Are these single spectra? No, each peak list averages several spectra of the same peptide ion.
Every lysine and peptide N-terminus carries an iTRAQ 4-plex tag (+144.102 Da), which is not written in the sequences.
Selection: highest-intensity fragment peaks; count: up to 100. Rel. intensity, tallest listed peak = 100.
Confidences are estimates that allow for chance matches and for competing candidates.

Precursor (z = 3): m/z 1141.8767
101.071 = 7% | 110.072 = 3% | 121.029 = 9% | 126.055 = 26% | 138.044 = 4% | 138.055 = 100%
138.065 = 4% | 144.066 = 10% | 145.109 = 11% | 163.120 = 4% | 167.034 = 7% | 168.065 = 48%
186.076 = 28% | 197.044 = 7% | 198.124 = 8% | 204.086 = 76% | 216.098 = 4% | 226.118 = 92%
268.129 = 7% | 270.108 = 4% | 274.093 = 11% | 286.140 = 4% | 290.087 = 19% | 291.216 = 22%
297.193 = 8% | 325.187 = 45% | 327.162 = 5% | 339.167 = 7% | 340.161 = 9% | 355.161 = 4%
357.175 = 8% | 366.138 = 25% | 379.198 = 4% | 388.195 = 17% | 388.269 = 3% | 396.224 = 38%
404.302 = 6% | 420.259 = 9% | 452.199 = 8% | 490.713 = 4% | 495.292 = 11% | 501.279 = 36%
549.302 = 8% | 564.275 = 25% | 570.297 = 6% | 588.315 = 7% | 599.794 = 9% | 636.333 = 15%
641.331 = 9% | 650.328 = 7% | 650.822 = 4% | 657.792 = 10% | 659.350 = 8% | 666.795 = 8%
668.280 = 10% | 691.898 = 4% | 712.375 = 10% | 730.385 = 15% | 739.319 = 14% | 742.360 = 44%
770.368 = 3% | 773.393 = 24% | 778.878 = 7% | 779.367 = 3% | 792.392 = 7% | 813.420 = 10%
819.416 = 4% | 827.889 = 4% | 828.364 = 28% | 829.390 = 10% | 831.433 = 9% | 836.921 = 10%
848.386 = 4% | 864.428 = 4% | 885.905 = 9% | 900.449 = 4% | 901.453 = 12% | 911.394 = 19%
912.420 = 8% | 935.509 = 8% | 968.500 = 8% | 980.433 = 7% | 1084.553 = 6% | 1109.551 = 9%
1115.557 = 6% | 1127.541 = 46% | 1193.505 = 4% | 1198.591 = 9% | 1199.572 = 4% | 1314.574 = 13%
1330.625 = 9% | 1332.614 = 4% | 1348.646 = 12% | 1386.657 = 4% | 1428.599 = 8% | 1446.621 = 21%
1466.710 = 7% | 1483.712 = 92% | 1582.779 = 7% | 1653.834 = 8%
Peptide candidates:
  SSS[Phospho]LSAATSSQTNPQVAVPSTAPEQHSEEK, probability 45%
  S[Phospho]SSLSAATSSQTNPQVAVPSTAPEQHSEEK, probability 30%
  SS[Phospho]SLSAATSSQTNPQVAVPSTAPEQHSEEK, probability 20%
The site of the modification is ambiguous.
Species: Mus musculus
Annotated peaks (top candidate): 101.071 imm Q, 110.072 imm H, 145.109 intact tag, 198.124 internal PQ-28, 216.098 internal SQ, 226.118 internal PQ, 268.129 internal PST-18, 286.140 internal PST, 291.216 y_1, 325.187 internal PQV, 340.161 internal NPQ, 355.161 internal PEQ, 357.175 internal PSTA, 388.195 b_3-98, 396.224 internal PQVA, 420.259 y_2, 495.292 internal PQVAV, 501.279 b_4-98, 549.302 y_3, 564.275 y_8^2, 588.315 b_5-98, 599.794 y_9^2, 636.333 y_4, 650.328 y_10^2, 650.822 y_10^2+i, 659.350 b_6-98, 668.280 b_5-18, 730.385 b_7-98, 739.319 b_6-18, 742.360 y_12^2, 773.393 y_5, 828.364 b_7, 831.433 b_8-98, 901.453 y_6, 911.394 b_8-18, 1109.551 y_8-18, 1127.541 y_8, 1198.591 y_9, 1314.574 b_12-18, 1348.646 b_13-98, 1386.657 y_11, 1428.599 b_13-18, 1446.621 b_13, 1466.710 y_12-17, 1483.712 y_12, 1582.779 y_13, 1653.834 y_14

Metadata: Sample origin: Mus musculus. Fragmentation was carried out by HCD.